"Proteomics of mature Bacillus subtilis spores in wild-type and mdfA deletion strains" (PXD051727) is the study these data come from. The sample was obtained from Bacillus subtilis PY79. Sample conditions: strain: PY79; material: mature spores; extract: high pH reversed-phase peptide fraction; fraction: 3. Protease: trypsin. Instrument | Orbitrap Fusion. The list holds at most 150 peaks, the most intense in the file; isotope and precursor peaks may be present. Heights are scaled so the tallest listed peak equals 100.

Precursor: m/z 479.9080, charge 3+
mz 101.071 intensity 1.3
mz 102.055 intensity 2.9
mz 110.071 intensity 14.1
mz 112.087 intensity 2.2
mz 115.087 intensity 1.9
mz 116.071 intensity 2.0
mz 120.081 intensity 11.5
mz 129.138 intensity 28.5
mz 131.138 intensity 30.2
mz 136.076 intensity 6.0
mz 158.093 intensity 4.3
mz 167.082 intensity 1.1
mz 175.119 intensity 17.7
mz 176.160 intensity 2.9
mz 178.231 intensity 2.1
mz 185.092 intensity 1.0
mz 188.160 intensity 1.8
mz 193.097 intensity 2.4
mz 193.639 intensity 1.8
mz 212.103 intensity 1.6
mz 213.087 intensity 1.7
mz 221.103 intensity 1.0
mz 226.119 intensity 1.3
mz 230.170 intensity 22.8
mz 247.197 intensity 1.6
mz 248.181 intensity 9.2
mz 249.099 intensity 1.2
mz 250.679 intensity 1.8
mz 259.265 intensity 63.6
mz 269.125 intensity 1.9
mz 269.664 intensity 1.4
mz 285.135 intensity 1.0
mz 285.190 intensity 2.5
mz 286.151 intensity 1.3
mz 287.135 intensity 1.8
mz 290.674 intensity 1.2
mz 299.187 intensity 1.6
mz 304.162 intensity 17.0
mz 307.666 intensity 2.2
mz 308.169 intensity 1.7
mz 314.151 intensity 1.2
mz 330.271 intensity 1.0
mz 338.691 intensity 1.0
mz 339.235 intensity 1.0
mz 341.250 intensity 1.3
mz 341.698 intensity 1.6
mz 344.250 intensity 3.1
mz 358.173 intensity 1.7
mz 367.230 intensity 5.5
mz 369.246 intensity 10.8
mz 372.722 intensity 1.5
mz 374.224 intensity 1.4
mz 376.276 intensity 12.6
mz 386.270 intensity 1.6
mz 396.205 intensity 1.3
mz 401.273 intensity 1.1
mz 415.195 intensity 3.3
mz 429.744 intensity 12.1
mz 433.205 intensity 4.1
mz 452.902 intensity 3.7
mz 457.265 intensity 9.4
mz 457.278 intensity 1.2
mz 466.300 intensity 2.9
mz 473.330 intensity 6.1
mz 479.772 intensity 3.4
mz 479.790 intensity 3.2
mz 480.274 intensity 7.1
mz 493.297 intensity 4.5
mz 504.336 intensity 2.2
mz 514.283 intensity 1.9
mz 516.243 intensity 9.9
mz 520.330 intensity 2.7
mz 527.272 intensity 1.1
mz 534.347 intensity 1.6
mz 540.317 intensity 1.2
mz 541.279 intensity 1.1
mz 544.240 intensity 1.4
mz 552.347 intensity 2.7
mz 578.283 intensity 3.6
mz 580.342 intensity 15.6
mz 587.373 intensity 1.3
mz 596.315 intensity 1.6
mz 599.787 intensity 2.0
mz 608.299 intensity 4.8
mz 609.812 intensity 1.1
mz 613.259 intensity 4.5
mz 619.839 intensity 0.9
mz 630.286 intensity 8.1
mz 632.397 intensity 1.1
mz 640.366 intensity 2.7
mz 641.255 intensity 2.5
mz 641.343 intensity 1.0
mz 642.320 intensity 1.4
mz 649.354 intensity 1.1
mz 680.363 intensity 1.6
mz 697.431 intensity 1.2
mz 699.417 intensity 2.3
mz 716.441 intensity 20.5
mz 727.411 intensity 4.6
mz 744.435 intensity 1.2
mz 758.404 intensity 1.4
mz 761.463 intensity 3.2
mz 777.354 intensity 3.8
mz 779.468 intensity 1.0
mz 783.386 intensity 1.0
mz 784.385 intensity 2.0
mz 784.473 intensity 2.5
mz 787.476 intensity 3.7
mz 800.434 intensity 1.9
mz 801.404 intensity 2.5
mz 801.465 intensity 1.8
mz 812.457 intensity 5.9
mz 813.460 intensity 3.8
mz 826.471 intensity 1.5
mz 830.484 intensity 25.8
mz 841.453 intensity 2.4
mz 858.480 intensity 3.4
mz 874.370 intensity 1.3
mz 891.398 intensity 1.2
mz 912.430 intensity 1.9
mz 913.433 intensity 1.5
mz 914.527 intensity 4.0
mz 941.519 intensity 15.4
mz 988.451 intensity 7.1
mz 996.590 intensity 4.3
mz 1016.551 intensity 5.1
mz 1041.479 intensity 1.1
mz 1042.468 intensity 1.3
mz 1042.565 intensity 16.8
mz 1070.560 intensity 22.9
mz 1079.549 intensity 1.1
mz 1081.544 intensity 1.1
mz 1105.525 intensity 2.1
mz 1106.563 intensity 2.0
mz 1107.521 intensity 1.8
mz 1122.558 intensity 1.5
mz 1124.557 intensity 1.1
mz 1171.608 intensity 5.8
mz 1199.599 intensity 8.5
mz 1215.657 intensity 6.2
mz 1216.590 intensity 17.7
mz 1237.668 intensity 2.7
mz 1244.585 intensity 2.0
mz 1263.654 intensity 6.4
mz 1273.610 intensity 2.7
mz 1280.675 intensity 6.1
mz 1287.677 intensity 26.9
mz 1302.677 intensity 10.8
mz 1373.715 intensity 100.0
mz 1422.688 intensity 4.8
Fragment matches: 175.119 -> y1 +R | 304.162 -> y2 +E | 433.205 -> y3 +E | 386.270 -> b1 +(+229.16)-R | 193.639 -> b1²⁺ | 299.187 -> b3²⁺ +PN | 744.435 -> b4 +F | 372.722 -> b4²⁺ | 858.480 -> b5 +N | 429.744 -> b5²⁺ | 158.093 -> y1-NH3 | 286.151 -> y2-H2O | 287.135 -> y2-NH3 | 415.195 -> y3-H2O | 516.243 -> y4-CH4SO | 630.286 -> y5-CH4SO | 777.354 -> y6-CH4SO | 891.398 -> y7-CH4SO | 988.451 -> y8-CH4SO | 466.300 -> b2-NH3 | 580.342 -> b3-NH3 | 290.674 -> b3-NH3²⁺ | 727.411 -> b4-NH3 | 841.453 -> b5-NH3 | 941.519 -> b6-CH4SO | 1070.560 -> b7-CH4SO | 1199.599 -> b8-CH4SO | 716.441 -> a4 | 830.484 -> a5 | 102.055 -> imm(E) | 112.087 -> imm(R-NH3) | 120.081 -> imm(F) | 230.170 -> whole tag | 129.138 -> reporter | 131.138 -> reporter
Possible identities:
1. (+229.16)-RPNFNM(+15.99)EER 0.90
Molecular formula: C57[13C]4H97N18[15N]O19S; Protein: Fructose-1,6-bisphosphatase class 3 (fbp, Q45597); Species: Bacillus subtilis; Observed mass: 1436.702 Da